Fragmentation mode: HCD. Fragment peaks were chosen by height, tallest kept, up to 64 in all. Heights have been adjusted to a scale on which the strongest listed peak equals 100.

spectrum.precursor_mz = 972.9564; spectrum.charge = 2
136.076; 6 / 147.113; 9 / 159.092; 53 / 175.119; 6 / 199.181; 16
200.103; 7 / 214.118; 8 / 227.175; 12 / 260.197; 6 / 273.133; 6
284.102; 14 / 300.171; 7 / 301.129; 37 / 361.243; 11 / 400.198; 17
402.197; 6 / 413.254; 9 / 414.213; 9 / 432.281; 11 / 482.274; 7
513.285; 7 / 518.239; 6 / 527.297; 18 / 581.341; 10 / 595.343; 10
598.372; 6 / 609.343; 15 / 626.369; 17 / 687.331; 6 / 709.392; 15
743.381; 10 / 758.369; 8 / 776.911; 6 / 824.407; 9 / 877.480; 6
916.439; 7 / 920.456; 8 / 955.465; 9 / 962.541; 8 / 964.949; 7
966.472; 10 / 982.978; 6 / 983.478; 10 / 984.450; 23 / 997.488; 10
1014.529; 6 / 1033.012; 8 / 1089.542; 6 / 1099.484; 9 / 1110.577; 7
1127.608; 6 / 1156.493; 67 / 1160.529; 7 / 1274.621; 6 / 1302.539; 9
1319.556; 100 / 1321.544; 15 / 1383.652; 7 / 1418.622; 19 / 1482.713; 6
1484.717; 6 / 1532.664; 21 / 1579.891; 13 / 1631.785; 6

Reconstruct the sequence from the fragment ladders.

A neutral mass of 1943.898 Da follows from the precursor at m/z 972.9564 with charge 2+.

y series, read from the C-terminus, beginning at water plus a proton (19.018):
y1 147.113: +128.095 = K
y2 260.197: +113.084 = L/I
y3 361.243: +101.046 = T
y4 432.281: +71.038 = A
y5 595.343: +163.062 = Y
y6 709.392: +114.049 = N
y7 824.407: +115.015 = D
y8 984.450: +160.043 = C(+57.02)
y9 1099.484: +115.034 = D
y10 1156.493: +57.009 = G
y11 1319.556: +163.063 = Y
y12 1418.622: +99.066 = V
y13 1532.664: +114.042 = N
Final y -> MH+: 412.24 = an open gap

b ions, from the N-terminus, starting at a proton (1.007):
b2 227.175: +226.168 = maybe L/I + L/I
b3 413.254: +186.079 = W
b4 527.297: +114.043 = N
b5 626.369: +99.072 = V

Sequence with mass gaps: [226.168]WNVYGDC[+57.0215]DNYATLK. L = Leu or Ile.

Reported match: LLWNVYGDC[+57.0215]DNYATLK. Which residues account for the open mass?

Gap 226.168 -> LL (226.168)
Its calculated mass is 1943.909 Da, and the precursor gives 1943.898.

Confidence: fairly confident, 90%
Peak assignments: {"immonium Y": 136.076, "y1+": 147.113, "immonium W": 159.092, "a2+": 199.181, "internal-NV": 214.118, "b2+": 227.175, "y2+": 260.197, "internal-WN-CO": 273.133, "internal-LW": 300.171, "internal-WN": 301.129, "y3+": 361.243, "internal-WNV": 400.198, "b3+": 413.254, "internal-LWN": 414.213, "y4+": 432.281, "internal-LWNV": 513.285, "b4+": 527.297, "y5+": 595.343, "a5+": 598.372, "b5-NH3+": 609.343, "b5+": 626.369, "y6+": 709.392, "y7+": 824.407, "y8+": 984.450, "y9+": 1099.484, "y10+": 1156.493, "y11-NH3+": 1302.539, "y11+": 1319.556, "y12+": 1418.622, "y13+": 1532.664}